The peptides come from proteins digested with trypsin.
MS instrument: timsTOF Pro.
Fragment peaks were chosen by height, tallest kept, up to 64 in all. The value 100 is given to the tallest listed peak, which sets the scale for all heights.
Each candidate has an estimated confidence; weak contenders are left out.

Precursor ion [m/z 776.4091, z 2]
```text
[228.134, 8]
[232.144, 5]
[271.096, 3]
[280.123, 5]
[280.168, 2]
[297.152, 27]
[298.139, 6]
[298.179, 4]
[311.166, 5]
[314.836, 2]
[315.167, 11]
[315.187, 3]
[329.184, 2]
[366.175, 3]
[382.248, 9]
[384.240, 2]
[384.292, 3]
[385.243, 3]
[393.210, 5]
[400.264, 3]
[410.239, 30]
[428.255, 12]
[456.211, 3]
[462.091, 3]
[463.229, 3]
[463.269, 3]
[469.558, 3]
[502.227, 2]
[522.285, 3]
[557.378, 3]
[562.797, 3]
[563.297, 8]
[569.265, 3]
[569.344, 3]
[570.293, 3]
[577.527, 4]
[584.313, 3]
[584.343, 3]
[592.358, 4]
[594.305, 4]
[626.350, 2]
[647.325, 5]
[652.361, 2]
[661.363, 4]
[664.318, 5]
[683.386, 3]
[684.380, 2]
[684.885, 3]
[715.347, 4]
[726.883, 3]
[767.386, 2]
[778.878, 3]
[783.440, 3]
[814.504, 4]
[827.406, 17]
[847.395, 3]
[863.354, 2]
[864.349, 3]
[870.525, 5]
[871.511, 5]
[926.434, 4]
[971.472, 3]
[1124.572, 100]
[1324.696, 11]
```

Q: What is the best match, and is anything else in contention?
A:
* VQSIPTVYAFVDGR, probability 99%

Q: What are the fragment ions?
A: 232.14: y2; 827.41: y7; 1124.57: y10; 562.80: y10(2+); 1324.70: y12; 726.88: y13(2+); 228.13: b2; 315.17: b3; 428.26: b4; 626.35: b6; 647.33: y6-NH3; 297.15: b3-H2O; 298.14: b3-NH3; 410.24: b4-H2O; 280.17: int SIP-H2O; 298.18: int SIP; 329.18: int QSI

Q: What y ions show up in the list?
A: y2, y7, y10, y12 and y13.

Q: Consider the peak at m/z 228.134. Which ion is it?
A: The m/z 228.134 peak is b2, meaning the first 2 residues (VQ), charge 1+.

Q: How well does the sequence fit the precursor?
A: Theoretical m/z = 776.4119, thus error = -3.6 ppm.